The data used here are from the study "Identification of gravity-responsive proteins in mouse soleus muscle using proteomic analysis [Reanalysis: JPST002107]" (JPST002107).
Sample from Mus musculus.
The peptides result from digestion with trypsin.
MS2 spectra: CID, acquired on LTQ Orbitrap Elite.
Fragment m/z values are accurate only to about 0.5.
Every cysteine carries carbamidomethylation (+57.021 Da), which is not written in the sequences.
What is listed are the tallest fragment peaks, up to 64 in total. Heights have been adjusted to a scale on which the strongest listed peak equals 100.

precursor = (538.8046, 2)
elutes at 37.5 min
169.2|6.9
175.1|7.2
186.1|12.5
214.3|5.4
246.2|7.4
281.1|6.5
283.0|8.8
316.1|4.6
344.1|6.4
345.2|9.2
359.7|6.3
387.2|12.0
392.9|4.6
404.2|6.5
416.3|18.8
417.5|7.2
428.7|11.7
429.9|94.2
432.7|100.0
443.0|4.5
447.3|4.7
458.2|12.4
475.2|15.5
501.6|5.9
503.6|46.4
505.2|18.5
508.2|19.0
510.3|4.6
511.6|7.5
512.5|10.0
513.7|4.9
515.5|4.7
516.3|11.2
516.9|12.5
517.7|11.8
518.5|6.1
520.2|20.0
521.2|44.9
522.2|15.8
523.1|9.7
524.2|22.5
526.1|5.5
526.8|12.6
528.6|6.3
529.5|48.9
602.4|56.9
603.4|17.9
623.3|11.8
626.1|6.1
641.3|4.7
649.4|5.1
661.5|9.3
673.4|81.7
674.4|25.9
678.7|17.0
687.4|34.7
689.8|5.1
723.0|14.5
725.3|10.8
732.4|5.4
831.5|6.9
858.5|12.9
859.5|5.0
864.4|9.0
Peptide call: no confident match
Neutral mass: 1075.595 Da